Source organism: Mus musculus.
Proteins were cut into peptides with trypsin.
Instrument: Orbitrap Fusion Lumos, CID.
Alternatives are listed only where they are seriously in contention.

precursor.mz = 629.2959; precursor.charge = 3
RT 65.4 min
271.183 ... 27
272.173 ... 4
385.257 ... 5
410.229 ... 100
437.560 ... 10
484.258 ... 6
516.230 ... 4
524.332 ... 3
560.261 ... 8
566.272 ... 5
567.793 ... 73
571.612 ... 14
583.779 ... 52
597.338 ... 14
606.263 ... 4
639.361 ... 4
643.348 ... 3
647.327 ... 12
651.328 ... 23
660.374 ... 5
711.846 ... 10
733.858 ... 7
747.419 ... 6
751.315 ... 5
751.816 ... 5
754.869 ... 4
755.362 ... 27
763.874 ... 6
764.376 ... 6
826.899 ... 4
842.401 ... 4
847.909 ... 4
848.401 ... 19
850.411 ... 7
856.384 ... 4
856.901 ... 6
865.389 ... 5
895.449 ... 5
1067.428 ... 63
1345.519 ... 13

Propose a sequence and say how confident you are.
[+42.0106]-MWSEGRYDYDRLPR (prob. 99%)

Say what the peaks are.
y4(2+): 271.183
y2: 272.173
y3: 385.257
y6(2+): 410.229
y4-17: 524.332
y13(3+): 571.612
y5-17: 639.361
y10-17(2+): 647.327
y11-17(2+): 711.846
b11(2+): 751.315
b11(2+) iso1: 751.816
y12-18(2+): 754.869
y12-17(2+): 755.362
y12(2+): 763.874
y12(2+) iso1: 764.376
y13-18(2+): 847.909
y13-17(2+): 848.401
b13(2+): 856.384
b8: 1067.428
b10: 1345.519